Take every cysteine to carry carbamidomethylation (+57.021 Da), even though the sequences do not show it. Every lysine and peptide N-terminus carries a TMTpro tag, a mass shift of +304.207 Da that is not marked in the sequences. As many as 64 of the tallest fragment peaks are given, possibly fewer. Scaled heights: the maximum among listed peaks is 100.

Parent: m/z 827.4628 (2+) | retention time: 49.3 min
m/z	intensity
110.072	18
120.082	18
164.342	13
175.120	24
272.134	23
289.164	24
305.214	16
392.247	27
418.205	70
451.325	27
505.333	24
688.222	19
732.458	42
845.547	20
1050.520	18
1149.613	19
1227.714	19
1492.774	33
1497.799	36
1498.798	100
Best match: SIVQIIYDENR (about even); alternatively SLVQIIYDENR (about even)
Marked peaks, assuming the first:
| m/z | ion |
|---|---|
| 175.120 | y1+ |
| 272.134 | y2-NH3+ |
| 289.164 | y2+ |
| 305.214 | intact tag |
| 392.247 | b1+ |
| 418.205 | y3+ |
| 505.333 | b2+ |
| 732.458 | b4+ |
| 845.547 | b5+ |
| 1050.520 | y8+ |
| 1149.613 | y9+ |

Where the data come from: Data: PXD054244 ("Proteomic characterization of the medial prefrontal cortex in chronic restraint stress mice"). Sampled organism(s): Mus musculus. Peptides were produced with trypsin as the protease. Which instrument? Orbitrap Fusion Lumos.